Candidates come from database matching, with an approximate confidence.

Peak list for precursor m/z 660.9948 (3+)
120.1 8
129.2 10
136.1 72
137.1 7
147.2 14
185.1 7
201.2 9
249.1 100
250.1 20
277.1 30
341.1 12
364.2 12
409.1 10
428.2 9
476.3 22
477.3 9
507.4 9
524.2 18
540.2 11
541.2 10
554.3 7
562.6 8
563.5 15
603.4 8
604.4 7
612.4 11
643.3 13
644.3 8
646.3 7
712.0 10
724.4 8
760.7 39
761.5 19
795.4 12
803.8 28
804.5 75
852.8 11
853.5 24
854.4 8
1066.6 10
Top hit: unidentified

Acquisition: Species of origin: Homo sapiens. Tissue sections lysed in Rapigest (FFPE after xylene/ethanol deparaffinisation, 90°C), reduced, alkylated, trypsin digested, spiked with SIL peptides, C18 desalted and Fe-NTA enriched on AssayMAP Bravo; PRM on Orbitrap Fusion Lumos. Experimental condition: material: fresh frozen brain tissue; clinical group: normal brain. Tandem mass spectra were obtained on Orbitrap Fusion Lumos. The fragment scans are low resolution (about ±0.5 m/z).